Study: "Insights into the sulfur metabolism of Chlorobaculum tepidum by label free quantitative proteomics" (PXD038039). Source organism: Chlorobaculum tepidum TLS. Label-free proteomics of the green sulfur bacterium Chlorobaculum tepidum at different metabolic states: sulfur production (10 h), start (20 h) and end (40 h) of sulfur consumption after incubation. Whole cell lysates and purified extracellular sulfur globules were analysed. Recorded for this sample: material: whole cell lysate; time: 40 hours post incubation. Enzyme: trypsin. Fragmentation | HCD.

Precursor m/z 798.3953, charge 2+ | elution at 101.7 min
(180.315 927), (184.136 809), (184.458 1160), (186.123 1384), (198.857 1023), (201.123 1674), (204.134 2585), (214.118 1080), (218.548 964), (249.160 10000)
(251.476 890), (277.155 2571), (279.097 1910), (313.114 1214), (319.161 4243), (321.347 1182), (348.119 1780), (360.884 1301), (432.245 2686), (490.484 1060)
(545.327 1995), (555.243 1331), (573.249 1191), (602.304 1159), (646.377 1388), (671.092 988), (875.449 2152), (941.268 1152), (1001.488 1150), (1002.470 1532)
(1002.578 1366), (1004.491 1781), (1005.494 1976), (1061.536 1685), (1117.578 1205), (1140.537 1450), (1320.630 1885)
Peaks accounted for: 186.12 y2-18; 201.12 internal SI; 204.13 y2; 249.16 a2; 277.16 b2; 279.10 internal YD; 319.16 y3; 432.25 y4; 545.33 y5; 646.38 y6; 875.45 y8; 1004.49 y9; 1005.49 y9 isotope; 1117.58 y10
Ranking:
1) IYDSIENDTIIN[+0.9840]GK	0.99
Modified residues: deamidation on N12
Elemental formula: C69H110N16O27
Calculated monoisotopic mass: 1594.7726 Da
Precursor error: +2.1 ppm
Explained intensity: 57%
Bonds covered: 9 of 13
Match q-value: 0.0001
Protein: 30S ribosomal protein S1 (rpsA, Q8KFN4)
Taxon: Chlorobaculum tepidum